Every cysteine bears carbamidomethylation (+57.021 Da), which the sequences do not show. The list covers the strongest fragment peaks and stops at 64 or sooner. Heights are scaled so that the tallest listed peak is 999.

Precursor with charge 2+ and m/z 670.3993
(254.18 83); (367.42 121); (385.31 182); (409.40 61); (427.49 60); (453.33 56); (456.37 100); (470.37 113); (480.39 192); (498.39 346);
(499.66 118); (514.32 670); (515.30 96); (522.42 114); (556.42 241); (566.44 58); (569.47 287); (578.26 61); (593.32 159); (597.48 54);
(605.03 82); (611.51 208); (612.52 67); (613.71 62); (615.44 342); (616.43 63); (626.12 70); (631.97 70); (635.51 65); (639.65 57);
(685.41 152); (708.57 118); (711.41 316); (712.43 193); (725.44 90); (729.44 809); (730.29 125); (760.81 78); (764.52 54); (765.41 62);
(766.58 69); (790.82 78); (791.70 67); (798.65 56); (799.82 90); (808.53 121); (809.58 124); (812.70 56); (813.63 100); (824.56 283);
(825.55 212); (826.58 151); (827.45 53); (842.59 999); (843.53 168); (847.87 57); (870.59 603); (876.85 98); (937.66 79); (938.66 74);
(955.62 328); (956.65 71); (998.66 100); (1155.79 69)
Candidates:
- IASLILNTPELR (0.99)
PTMs: none
Chemical formula: C60H106N16O18
Monoisotopic mass: 1338.7871 Da
Precursor mass error: -2.3 ppm
Backbone bonds with an ion: 6 of 11
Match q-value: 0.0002
From protein: Aspartate aminotransferase, mitochondrial (GOT2, P00508)
Taxon: Gallus gallus
Residues the ladder does not order: I1-A2, S3-L4, P9-R12
Matched peaks: 842.59 y7, 729.44 y6, 514.32 y4, 498.39 b5, 615.44 y5, 955.62 y8, 569.47 y10-H2O++, 824.56 y7-H2O, 611.51 b6, 480.39 b5-H2O, 385.31 b4, 843.53 y7 isotope, 826.58 b8, 730.29 y6 isotope, 809.58 b8-NH3, 367.42 b4-H2O, 808.53 b8-H2O, 708.57 b7-NH3, 470.37 a5, 515.30 y4 isotope, 725.44 b7, 254.18 b3-H2O, 605.03 y11-H2O++, 937.66 y8-H2O, 956.65 y8 isotope, 1155.79 y10, 612.52 b6 isotope, 616.43 y5 isotope, 798.65 a8, 597.48 y5-H2O, 827.45 b8 isotope

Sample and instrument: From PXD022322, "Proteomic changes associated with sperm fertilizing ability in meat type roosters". Source species: Gallus gallus. The sample: material: spermatozoa. Digestion protease: trypsin. The instrument was LTQ Orbitrap Velos. Fragment m/z values are accurate only to about 0.5.